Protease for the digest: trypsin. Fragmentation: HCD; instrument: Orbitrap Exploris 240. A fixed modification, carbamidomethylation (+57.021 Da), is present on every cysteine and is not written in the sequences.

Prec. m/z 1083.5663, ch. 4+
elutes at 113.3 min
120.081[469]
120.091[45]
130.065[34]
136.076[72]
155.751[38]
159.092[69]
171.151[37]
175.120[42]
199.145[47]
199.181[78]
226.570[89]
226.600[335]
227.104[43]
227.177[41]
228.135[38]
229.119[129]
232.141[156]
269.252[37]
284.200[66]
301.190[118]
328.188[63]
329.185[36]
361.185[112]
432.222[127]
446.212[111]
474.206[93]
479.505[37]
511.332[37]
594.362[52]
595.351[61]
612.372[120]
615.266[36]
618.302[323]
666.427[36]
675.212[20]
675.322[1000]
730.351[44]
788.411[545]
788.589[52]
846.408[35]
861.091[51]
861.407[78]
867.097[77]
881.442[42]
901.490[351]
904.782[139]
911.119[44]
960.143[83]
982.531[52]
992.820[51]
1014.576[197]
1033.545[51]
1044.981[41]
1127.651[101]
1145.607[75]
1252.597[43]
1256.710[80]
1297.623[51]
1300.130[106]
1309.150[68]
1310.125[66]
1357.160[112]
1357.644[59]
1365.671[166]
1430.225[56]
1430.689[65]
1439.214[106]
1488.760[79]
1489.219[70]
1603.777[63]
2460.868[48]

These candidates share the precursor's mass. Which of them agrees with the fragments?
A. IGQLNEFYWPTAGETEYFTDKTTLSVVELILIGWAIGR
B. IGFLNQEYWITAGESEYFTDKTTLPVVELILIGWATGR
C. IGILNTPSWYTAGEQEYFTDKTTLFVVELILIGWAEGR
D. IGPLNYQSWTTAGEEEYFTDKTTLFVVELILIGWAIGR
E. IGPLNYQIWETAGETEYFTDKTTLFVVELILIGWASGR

It is C, IGILNTPSWYTAGEQEYFTDKTTLFVVELILIGWAEGR.

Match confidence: high
Interpreted peaks: y1 +R at 175.12 | y2 +G at 232.14 | y3 +E at 361.19 | y4 +A at 432.22 | y5 +W at 618.30 | y6 +G at 675.32 | y7 +I at 788.41 | y8 +L at 901.49 | y9 +I at 1014.58 | y10 +L at 1127.65 | y11 +E at 1256.71 | b3 +IGI at 284.20 | b5 +LN at 511.33 | b6 +T at 612.37 | b9 +PSW at 982.53 | b10 +Y at 1145.61 | b23 2+ at 1309.15 | b24 2+ +L at 1365.67 | b25 2+ +F at 1439.21 | b26 2+ +V at 1488.76 | b6-H2O at 594.36 | b6-NH3 at 595.35 | b23-H2O 2+ at 1300.13 | b24-NH3 2+ at 1357.16 | b25-H2O 2+ at 1430.23 | b25-NH3 2+ at 1430.69 | internal VV-CO at 171.15 | internal VV at 199.15 | internal IL-CO at 199.18 | internal IL at 227.18 | internal LN at 228.14 | internal VE at 229.12 | internal VVE at 328.19 | internal LNT at 329.19 | F immonium at 120.08 | Y immonium at 136.08 | W immonium at 159.09